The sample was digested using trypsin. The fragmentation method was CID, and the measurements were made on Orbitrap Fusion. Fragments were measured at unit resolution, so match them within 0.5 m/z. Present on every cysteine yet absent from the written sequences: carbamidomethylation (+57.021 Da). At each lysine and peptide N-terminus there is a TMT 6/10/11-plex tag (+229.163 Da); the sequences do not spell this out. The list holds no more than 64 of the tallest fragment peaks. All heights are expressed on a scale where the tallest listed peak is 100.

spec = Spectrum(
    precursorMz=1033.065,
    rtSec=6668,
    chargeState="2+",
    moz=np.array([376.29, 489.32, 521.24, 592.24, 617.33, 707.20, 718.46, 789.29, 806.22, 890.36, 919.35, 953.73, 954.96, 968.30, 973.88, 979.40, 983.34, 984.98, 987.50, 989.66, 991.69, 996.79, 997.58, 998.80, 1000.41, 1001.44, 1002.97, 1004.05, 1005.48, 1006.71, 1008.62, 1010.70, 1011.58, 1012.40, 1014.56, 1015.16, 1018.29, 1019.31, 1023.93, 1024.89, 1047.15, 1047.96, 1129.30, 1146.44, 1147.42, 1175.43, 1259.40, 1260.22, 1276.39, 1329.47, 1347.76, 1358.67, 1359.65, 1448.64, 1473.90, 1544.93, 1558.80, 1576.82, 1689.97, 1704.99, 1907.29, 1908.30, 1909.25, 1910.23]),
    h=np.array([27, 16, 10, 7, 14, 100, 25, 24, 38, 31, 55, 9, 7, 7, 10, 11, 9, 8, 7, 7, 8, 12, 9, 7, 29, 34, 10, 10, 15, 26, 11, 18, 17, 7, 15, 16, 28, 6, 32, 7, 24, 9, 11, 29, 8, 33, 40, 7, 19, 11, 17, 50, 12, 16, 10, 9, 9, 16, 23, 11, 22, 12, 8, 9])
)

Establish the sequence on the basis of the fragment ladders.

The neutral mass of the precursor (m/z 1033.065, 2+) is 2064.115 Da.

y ladder (C-terminus first), start = water + proton (19.018):
y1 376.29: +357.27 = K(+229.16)
y2 489.32: +113.03 = L/I
y3 617.33: +128.01 = Q
y4 718.46: +101.13 = T
y5 789.29: +70.83 = A
y6 890.36: +101.07 = T
y7 1018.29: +127.93 = Q
y8 1146.44: +128.15 = Q
y9 1259.40: +112.96 = L/I
y10 1358.67: +99.27 = V
y11 1473.90: +115.23 = D
y12 1544.93: +71.03 = A
y13 1704.99: +160.06 = C(+57.02)
From the final y ion to the full peptide (MH+): 360.13 = M with the terminal +229.16

b-ion ladder, read starting at the N-terminus, from a single proton (1.007):
b2 521.24: +520.23 = maybe C(+57.02) + M, or Q + Y, after taking off the terminal +229.16; order not shown
b3 592.24: +71.00 = A
b4 707.20: +114.96 = D
b5 806.22: +99.02 = V
b6 919.35: +113.13 = L/I
b7 1047.15: +127.80 = Q
b8 1175.43: +128.28 = Q
b9 1276.39: +100.96 = T
b10 1347.76: +71.37 = A
b11 1448.64: +100.88 = T
b12 1576.82: +128.18 = Q
Interval from the last b ion to the full peptide (MH+ less H2O): 470.29 = maybe K(+229.16) + L/I; order not shown

The peptide comes out as MCADVLQQTATQIK, calculated mass 2064.111 Da. These steps cannot tell L from I.

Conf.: near certain, 99%
Fragment assignments: 376.29 (y1) | 489.32 (y2) | 521.24 (b2) | 592.24 (b3) | 617.33 (y3) | 707.20 (b4) | 718.46 (y4) | 789.29 (y5) | 806.22 (b5) | 890.36 (y6) | 919.35 (b6) | 1000.41 (y7-18) | 1001.44 (y7-17) | 1018.29 (y7) | 1023.93 (p-18^2) | 1047.15 (b7) | 1047.96 (b7 iso1) | 1146.44 (y8) | 1147.42 (y8 iso1) | 1175.43 (b8) | 1259.40 (y9) | 1260.22 (y9 iso1) | 1276.39 (b9) | 1329.47 (b10-18) | 1347.76 (b10) | 1358.67 (y10) | 1359.65 (y10 iso1) | 1448.64 (b11) | 1473.90 (y11) | 1544.93 (y12) | 1576.82 (b12) | 1704.99 (y13)